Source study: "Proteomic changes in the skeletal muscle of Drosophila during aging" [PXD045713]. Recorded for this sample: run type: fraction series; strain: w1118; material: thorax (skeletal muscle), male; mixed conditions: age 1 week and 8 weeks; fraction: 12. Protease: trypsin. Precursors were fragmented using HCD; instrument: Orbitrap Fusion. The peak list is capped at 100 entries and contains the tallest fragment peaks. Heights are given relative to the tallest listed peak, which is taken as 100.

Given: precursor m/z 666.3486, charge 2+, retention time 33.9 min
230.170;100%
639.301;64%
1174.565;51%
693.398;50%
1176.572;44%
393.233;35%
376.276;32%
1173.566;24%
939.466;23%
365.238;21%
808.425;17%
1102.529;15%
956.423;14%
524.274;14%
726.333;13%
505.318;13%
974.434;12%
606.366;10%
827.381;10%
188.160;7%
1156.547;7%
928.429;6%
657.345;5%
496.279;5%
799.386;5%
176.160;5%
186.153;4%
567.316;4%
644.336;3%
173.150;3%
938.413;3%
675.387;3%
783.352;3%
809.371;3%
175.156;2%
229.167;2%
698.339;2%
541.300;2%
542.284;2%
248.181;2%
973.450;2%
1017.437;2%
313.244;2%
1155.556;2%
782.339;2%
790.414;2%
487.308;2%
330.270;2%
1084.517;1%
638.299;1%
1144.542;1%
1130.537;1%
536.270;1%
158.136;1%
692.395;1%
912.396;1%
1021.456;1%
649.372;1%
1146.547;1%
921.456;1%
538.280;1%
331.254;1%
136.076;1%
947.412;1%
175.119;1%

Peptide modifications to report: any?
Yes, modified as follows: a TMT 6/10/11-plex tag on the N-terminus and a TMT 6/10/11-plex tag on K7.

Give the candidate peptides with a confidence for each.
(tmt)-YMDSTEK(tmt) 0.99

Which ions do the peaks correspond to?
230.170 [tag ion], 639.301 [b3], 693.398 [y4], 393.233 [b1], 376.276 [y1], 939.466 [y6], 365.238 [a1], 808.425 [y5], 956.423 [b6], 524.274 [b2], 726.333 [b4], 505.318 [y2], 606.366 [y3], 827.381 [b5], 928.429 [a6], 657.345 [prec-H2O²⁺], 496.279 [a2], 799.386 [a5], 938.413 [b6-H2O], 675.387 [y4-H2O], 809.371 [b5-H2O], 698.339 [a4], 790.414 [y5-H2O], 487.308 [y2-H2O], 921.456 [y6-H2O], 136.076 [immonium Y]

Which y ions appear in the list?
y1, y2, y3, y4, y5 and y6.

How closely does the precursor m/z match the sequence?
Using the theoretical m/z of 666.3495, one obtains an error of -1.4 ppm.

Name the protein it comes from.
PTB domain-containing adapter protein ced-6 (ced-6, Q7JUY7), residues 240 to 246.